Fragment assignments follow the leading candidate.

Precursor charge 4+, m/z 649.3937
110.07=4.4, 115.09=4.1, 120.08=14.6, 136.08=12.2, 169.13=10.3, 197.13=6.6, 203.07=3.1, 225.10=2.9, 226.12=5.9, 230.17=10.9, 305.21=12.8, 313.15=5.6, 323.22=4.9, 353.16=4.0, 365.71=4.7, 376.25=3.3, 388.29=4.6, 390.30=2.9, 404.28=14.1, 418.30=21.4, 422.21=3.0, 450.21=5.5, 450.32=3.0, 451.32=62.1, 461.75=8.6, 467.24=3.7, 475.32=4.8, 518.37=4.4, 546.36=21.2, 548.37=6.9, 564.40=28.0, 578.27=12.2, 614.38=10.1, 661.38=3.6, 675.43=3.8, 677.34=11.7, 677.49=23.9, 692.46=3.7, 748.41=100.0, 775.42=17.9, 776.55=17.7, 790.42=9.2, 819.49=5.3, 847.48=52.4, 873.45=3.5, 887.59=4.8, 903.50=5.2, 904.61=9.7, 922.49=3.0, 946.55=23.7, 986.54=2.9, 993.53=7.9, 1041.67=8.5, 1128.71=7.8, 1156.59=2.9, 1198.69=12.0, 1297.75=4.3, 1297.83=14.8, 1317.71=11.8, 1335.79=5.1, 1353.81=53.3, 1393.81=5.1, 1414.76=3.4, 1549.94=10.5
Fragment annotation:
y1 +K[TMTpro] 451.32
y2 +I 564.40
y3 +L 677.49
y4 +V 776.55
y5 +Q 904.61
y6 +H 1041.67
y7 +S 1128.71
y9 +PQ 1353.81
y11 +PV 1549.94
b1 +[TMTpro]-L 418.30
b2 +Q 546.36
b4 +SD 748.41
b5 +V 847.48
b6 +V 946.55
y5-17 887.59
y9-18 1335.79
a1 390.30
a5 819.49
internal VP-28 169.13
internal VP 197.13
internal SD 203.07
internal SH 225.10
internal PQ 226.12
internal PQS 313.15
internal QSH 353.16
internal PQSH 450.21
internal PQSHQ 578.27
internal PQSHQV 677.34
Imm-H 110.07
cleaved tag 305.21
Rank 1: [TMTpro]-LQSDVVVPVPQSHQVLIK[TMTpro]
Assignment confidence: firm, 99%
Not ruled out: none found
Modified residues: a TMTpro tag on the N-terminus and a TMTpro tag on K18
Chemical formula: C106[13C]14H202N26[15N]4O32
Calculated monoisotopic mass: 2593.5453 Da
Precursor error: +0.2 ppm
Share of listed intensity explained: 70%
Bond coverage: 14 of 17
From protein: Quinone oxidoreductase (Cryz, P47199)
Order not fixed by the main ion series: S3-D4, P8-V9, P10-Q11

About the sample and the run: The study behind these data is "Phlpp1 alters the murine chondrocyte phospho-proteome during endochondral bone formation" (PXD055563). The sample was sourced from Mus musculus. Sample conditions: material: chondrocytes; extract: total protein (unenriched); fraction: 11. Protease: trypsin. These spectra were measured on Orbitrap Fusion Lumos.